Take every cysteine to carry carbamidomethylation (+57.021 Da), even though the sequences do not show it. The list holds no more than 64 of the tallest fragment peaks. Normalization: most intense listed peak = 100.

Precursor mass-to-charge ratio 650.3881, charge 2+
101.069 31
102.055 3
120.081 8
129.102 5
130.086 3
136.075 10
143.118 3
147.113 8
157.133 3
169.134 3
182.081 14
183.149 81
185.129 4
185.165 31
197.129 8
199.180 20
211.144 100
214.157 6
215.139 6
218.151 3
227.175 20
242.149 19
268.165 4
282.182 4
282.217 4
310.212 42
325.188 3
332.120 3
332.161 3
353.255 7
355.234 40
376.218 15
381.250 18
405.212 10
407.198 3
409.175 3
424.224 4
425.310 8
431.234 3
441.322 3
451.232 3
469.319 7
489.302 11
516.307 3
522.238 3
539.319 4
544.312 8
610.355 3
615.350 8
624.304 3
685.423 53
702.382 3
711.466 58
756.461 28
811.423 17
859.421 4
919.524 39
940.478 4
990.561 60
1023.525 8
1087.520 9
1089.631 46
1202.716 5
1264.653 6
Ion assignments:
147.11  y1
218.15  y2
376.22  y4
489.30  y5
685.42  y7
756.46  y8
919.52  y9
990.56  y10
1089.63  y11
1202.72  y12
211.14  b2
310.21  b3
381.25  b4
544.31  b5
615.35  b6
129.10  y1-H2O
130.09  y1-NH3
183.15  a2
282.22  a3
353.26  a4
169.13  int(PV-CO)
197.13  int(PV)
268.17  int(APV)
332.16  int(YAP)
405.21  int(VAYA)
539.32  int(PVISAA)
136.08  immonium Y
Proposed peptide: PLVAYAPVISAAK (prob. 0.99)
Modifications: none | Molecular formula: C62H102N14O16 | Calculated mass: 1298.7598 Da | Precursor mass error: +1.4 ppm | Measured neutral mass: 1298.762 Da | Cleavage: one end was not made by the enzyme

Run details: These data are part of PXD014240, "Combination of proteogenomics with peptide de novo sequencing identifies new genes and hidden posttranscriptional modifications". Material from Sordaria macrospora was analysed. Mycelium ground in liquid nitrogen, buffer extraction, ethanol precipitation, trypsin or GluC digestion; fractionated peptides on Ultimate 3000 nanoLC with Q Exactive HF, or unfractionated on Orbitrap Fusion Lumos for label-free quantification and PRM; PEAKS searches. Conditions of this sample: strain: R19027 (wild type); genotype: wild type; genome: PRJNA391581; material: mycelium; time: 7 days; medium: BMM liquid medium; method: trypsin digestion, pH 8. The proteins had been digested by trypsin.